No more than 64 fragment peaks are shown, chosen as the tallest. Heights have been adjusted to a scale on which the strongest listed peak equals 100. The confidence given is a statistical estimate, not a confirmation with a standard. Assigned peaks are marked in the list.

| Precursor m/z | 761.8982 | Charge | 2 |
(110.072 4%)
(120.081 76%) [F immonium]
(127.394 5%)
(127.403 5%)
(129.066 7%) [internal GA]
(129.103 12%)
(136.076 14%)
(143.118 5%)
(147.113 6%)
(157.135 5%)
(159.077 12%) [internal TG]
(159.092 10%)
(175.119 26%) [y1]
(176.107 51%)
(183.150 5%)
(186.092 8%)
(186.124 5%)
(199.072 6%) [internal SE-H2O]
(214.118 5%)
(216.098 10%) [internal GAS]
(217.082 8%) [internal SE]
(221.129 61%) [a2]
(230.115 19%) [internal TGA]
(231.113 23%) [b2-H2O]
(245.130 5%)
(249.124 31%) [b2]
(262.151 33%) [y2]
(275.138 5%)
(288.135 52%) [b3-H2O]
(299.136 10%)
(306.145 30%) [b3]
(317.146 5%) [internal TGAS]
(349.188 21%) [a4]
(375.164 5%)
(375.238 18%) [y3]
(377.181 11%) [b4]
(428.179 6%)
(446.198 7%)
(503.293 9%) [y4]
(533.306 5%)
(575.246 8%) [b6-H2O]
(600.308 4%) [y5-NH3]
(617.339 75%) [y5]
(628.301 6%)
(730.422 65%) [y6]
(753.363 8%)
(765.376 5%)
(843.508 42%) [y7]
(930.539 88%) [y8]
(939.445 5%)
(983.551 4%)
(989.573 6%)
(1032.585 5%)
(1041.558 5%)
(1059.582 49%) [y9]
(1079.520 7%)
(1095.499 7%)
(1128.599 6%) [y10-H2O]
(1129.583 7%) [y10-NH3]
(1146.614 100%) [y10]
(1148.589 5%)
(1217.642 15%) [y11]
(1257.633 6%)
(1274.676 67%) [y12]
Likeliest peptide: FTGASESLINQISR [high]
Modified residues: none | Elemental formula: C65H107N19O23 | Mass error: +2.1 ppm | Matched intensity: 80% | Backbone bonds with an ion: 12 of 13 | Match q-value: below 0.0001 | Precursor neutral mass: 1521.782 Da

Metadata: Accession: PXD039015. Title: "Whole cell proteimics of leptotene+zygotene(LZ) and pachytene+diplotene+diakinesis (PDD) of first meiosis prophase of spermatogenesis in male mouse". The sample was taken from Mus musculus. Proteolysis: trypsin. The instrument in this experiment was Q Exactive Plus; ions were fragmented by HCD.